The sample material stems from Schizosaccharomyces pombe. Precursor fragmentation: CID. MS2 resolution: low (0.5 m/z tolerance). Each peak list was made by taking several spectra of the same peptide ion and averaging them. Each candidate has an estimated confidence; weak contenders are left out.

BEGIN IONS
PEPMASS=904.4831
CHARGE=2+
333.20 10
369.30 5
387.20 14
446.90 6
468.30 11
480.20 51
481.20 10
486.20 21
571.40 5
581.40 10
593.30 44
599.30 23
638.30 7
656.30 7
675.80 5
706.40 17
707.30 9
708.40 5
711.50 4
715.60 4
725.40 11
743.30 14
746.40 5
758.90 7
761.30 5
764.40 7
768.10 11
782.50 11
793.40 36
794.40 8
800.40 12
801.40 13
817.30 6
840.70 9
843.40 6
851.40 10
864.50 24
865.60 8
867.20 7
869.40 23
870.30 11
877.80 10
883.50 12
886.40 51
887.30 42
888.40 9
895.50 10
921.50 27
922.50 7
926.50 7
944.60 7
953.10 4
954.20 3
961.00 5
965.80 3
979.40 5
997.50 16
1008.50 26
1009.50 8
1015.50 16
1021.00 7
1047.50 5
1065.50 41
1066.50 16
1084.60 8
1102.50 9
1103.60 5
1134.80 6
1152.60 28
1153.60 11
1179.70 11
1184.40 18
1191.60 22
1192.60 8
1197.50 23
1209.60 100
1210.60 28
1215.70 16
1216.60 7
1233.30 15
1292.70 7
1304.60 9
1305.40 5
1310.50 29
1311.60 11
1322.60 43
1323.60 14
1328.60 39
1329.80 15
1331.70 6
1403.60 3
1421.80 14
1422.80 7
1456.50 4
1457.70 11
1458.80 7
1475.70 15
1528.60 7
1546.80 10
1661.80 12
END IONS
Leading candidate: SWLVIGSGSGASIIFADK
Estimated confidence: near certain
Modifications: none
Share of listed intensity explained: 73%
Bonds covered: 16 of 17
Taxon: Schizosaccharomyces pombe
Interpreted peaks: y3 at 333.20 | y4 at 480.20 | y5 at 593.30 | y6 at 706.40 | y7 at 793.40 | y8 at 864.50 | y9 at 921.50 | y10 at 1008.50 | y11 at 1065.50 | y12 at 1152.60 | y13 at 1209.60 | y14 at 1322.60 | y15 at 1421.80 | y15++ at 711.50 | y16++ at 768.10 | b3 at 387.20 | b4 at 486.20 | b5 at 599.30 | b6 at 656.30 | b7 at 743.30 | b8 at 800.40 | b11 at 1015.50 | b12 at 1102.50 | b13 at 1215.70 | b14 at 1328.60 | b15 at 1475.70 | b16 at 1546.80 | b17 at 1661.80 | y11-H2O at 1047.50 | y13-H2O at 1191.60 | y14-H2O at 1304.60 | y16-H2O++ at 758.90 | b3-H2O at 369.30 | b4-H2O at 468.30 | b5-H2O at 581.40 | b6-H2O at 638.30 | b7-H2O at 725.40 | b9-H2O at 869.40 | b10-H2O at 926.50 | b11-H2O at 997.50 | b12-H2O at 1084.60 | b13-H2O at 1197.50 | b15-H2O at 1457.70 | a5 at 571.40 | p-H2O++ at 895.50 | y4 M+1 at 481.20 | y6 M+1 at 707.30 | y7 M+1 at 794.40 | y8 M+1 at 865.60 | b9-H2O M+1 at 870.30 | y9 M+1 at 922.50 | y10 M+1 at 1009.50 | y11 M+1 at 1066.50 | b12 M+1 at 1103.60 | y12 M+1 at 1153.60 | y13 M+1 at 1210.60 | b13 M+1 at 1216.60 | y14-H2O M+1 at 1305.40 | y14 M+1 at 1323.60 | y15 M+1 at 1422.80 | b15-H2O M+1 at 1458.80